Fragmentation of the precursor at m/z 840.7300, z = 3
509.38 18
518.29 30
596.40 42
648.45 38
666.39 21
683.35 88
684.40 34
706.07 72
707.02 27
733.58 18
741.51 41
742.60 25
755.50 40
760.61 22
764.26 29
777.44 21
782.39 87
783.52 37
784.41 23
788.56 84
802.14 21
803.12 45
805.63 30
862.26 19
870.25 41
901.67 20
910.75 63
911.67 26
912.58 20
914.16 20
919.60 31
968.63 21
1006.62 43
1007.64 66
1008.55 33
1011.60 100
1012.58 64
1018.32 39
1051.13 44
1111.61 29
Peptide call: DRMDKNASTFEDVTQVSSAYQK - 99%
Elemental formula: C105H166N30O40S; Intensity explained: 51%; Source protein: Src substrate cortactin (CTTN, Q14247); Order not shown by the fragments: D1-D4, K5-S8, T9-E11, T14-Q15, A19-K22
Marked peaks: 509.38 y4; 596.40 y5; 683.35 y6; 782.39 y7; 1011.60 y9; 802.14 y14 2+; 518.29 b4; 648.45 b11 2+; 706.07 b12 2+; 755.50 b13 2+; 870.25 b15 2+; 919.60 b16 2+; 1006.62 b18 2+; 666.39 y6-NH3; 684.40 y6 M+1; 783.52 y7 M+1; 1012.58 y9 M+1

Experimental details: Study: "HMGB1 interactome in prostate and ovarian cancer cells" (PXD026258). The sample under study is from Homo sapiens. Digestion: trypsin. Instrument: LTQ Orbitrap Velos; fragmentation: CID. Fragment tolerance: 0.5 m/z.